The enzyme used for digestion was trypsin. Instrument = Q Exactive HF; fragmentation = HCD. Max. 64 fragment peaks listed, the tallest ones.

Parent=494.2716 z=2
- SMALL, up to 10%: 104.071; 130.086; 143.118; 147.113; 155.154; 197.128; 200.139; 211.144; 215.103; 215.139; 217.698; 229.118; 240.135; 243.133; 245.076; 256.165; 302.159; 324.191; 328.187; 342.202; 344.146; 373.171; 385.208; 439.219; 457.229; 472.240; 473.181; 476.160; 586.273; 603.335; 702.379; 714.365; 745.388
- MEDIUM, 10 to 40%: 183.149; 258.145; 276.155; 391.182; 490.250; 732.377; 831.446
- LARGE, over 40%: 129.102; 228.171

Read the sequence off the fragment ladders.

The precursor is at m/z 494.2716, its charge is 2+, and its neutral mass is 986.529 Da.

The y series goes from the C-terminus, and its starting value is water plus a proton (19.018):
y1 147.113: +128.095 = K
y2 276.155: +129.042 = E
y3 391.182: +115.027 = D
y4 490.250: +99.068 = V
y5 603.335: +113.085 = L/I
y6 732.377: +129.042 = E
y7 831.446: +99.069 = V
Difference between MH+ and the last y ion: 156.09 = V with the terminal +57.02

In the b series, reading runs from the N-terminus and begins at a proton (1.007):
b2 256.165: +255.158 = possibly R + V (order not shown)
b3 385.208: +129.043 = E

So the match is [Carbamidomethyl]-VVEIVDEK, and its mass works out to 986.528 Da. Caveat: nothing in these steps tells L from I.

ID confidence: fairly confident
Marked peaks: 147.113 -> y1, 276.155 -> y2, 391.182 -> y3, 490.250 -> y4, 603.335 -> y5, 732.377 -> y6, 831.446 -> y7, 256.165 -> b2, 385.208 -> b3, 130.086 -> y1-NH3, 258.145 -> y2-H2O, 373.171 -> y3-H2O, 472.240 -> y4-H2O, 714.365 -> y6-H2O, 129.102 -> a1, 228.171 -> a2, 215.103 -> internal VD, 215.139 -> internal EI-CO, 229.118 -> internal VE, 243.133 -> internal EI, 245.076 -> internal DE, 324.191 -> internal VEI-H2O, 328.187 -> internal IVD, 342.202 -> internal VEI, 344.146 -> internal VDE, 457.229 -> internal EIVD